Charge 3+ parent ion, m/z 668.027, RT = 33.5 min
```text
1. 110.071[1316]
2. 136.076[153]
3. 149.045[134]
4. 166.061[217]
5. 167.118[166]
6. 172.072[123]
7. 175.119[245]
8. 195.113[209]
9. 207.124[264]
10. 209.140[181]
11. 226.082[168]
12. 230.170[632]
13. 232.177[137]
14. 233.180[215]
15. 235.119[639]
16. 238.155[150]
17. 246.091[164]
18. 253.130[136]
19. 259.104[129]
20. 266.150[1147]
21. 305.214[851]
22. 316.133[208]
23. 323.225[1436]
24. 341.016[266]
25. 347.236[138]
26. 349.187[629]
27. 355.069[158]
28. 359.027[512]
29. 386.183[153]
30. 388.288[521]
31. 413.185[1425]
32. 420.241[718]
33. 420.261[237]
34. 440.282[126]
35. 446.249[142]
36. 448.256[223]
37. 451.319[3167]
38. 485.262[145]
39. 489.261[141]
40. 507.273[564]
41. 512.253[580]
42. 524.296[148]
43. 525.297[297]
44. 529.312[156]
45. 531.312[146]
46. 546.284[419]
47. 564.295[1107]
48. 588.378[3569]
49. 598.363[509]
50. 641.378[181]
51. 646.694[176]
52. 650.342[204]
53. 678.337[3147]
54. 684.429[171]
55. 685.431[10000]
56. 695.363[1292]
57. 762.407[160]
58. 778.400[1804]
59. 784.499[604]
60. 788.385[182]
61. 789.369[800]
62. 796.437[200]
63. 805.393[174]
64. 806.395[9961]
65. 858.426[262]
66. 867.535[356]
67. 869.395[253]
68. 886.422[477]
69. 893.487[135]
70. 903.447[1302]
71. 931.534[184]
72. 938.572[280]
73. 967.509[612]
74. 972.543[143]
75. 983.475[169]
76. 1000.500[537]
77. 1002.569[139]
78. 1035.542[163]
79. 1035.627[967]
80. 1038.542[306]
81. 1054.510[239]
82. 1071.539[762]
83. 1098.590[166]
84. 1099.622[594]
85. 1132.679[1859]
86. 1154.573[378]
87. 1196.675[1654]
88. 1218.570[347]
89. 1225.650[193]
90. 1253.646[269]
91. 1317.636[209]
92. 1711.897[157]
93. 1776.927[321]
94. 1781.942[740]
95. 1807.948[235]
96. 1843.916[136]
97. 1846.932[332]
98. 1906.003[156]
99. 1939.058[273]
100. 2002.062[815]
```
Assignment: (tmtpro)-DSGNQPPAM(ox)VPHK(tmtpro) (99%)
Modified residues: a TMTpro tag on the N-terminus, oxidation on M9 and a TMTpro tag on K13 | Chemical formula: C74[13C]14H142N20[15N]4O26S | Matched intensity: 78% | Neutral mass: 2001.059 Da | Residues the ladder does not order: none
Peak annotations:
685.431,y3
806.395,b5
588.378,y2
451.319,y1
678.337,b4
1132.679,y8-CH4SO
778.400,a5
1196.675,y8
413.185,PPAM(ox) internal
110.071,immonium H
903.447,b6
266.150,PPA internal
564.295,b3
1035.627,y7-CH4SO
305.214,cleaved tag
2002.062,prec
789.369,b5-NH3
1071.539,b8
420.241,b1
235.119,PH internal
784.499,y4
1099.622,y7
512.253,PPAM(ox)V internal
507.273,b2
1000.500,b7
886.422,b6-NH3
546.284,b3-H2O
1154.573,b9-CH4SO
867.535,y5-CH4SO
1218.570,b9
938.572,y6-CH4SO
1253.646,b10-CH4SO
207.124,PH-CO internal
1054.510,b8-NH3
1317.636,b10
195.113,PP internal
316.133,PAM(ox) internal
650.342,a4
931.534,y5
788.385,b5-H2O
646.694,prec-CH4SO³⁺
983.475,b7-NH3
167.118,PP-CO internal
489.261,b2-H2O
1002.569,y6
259.104,SGN internal
172.072,GN internal

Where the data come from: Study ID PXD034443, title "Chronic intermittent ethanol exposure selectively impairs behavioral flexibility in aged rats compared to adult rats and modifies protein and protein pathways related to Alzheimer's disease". Origin (species): Rattus norvegicus. Sample conditions: material: hippocampus; time: young adult (8 weeks old at start); tmt mix: ethanol gavage and water gavage rats; fraction: 21. Digestion protease: trypsin. Instrument of acquisition: Q Exactive HF.